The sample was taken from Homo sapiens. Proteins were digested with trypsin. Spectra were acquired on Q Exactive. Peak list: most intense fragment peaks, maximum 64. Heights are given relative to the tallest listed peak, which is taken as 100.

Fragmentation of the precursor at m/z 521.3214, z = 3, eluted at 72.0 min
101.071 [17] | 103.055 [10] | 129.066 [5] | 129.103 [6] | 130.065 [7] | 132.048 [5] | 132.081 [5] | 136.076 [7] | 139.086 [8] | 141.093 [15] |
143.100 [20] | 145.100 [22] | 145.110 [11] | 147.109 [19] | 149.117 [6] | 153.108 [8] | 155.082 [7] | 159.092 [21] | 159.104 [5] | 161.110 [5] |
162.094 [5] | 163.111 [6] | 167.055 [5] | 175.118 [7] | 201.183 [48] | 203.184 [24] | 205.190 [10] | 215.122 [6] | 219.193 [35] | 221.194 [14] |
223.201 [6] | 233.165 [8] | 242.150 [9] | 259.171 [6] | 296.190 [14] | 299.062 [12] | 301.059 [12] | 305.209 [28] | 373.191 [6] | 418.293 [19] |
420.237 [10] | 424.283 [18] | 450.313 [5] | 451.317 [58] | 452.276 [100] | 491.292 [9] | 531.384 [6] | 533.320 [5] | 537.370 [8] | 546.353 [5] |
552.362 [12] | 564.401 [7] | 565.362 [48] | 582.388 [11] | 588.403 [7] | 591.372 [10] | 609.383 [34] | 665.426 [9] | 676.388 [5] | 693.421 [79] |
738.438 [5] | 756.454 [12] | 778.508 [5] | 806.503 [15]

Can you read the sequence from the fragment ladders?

The precursor appears at m/z 521.3214 with charge 3+; its neutral mass is 1560.942 Da.

The y-ion series, read from the C-terminus, with a start of 19.018 (water plus a proton):
y1 451.317: +432.299 = K(+304.21)
y2 552.362: +101.045 = T
y3 609.383: +57.021 = G
y4 756.454: +147.071 = F
Last y -> MH+ (whole peptide): 805.50 = a gap (residues unknown)

b ions, from the N-terminus, starting at a proton (1.007):
b1 452.276: +451.269 = F with the terminal +304.21
b2 565.362: +113.086 = L/I
b3 693.421: +128.059 = Q
b4 806.503: +113.082 = L/I

Spectrum assigned to (+304.21)-FLQLFGTK(+304.21) (calc. 1560.949 Da). The steps do not tell L from I, so the letters chosen there are not shown by the ladders.

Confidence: confident
Peak labels: 101.071 = immonium Q, 242.150 = internal LQ, 296.190 = y3-H2O++, 305.209 = cleaved tag, 424.283 = a1+, 451.317 = y1+, 452.276 = b1+, 537.370 = a2+, 552.362 = y2+, 565.362 = b2+, 591.372 = y3-H2O+, 609.383 = y3+, 665.426 = a3+, 676.388 = b3-NH3+, 693.421 = b3+, 738.438 = y4-H2O+, 756.454 = y4+, 778.508 = a4+, 806.503 = b4+